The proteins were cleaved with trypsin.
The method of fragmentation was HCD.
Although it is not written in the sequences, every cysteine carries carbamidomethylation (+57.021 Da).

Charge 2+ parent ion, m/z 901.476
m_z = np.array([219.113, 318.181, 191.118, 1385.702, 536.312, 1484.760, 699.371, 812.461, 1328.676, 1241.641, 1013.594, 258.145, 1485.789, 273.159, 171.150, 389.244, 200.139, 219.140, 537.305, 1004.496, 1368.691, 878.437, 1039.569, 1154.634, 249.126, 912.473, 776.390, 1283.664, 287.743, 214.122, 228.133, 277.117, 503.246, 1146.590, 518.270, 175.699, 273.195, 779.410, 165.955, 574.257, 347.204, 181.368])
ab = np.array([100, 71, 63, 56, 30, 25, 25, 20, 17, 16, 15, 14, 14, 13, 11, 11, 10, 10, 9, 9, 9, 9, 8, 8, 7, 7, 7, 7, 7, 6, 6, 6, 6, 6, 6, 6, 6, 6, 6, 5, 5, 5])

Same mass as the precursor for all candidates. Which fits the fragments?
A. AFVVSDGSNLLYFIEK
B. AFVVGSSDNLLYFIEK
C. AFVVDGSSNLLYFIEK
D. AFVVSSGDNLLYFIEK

Which one? B, AFVVGSSDNLLYFIEK.

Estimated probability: 0.99
Fragment assignments: a2+ 191.118, int NL-CO 200.139, b2+ 219.113, int NL 228.133, y2-H2O+ 258.145, b3+ 318.181, y3+ 389.244, y4+ 536.312, int LLYF 537.305, y5+ 699.371, y6+ 812.461, y8+ 1039.569, y10+ 1241.641, y11+ 1328.676, y12-NH3+ 1368.691, y12+ 1385.702, y13+ 1484.760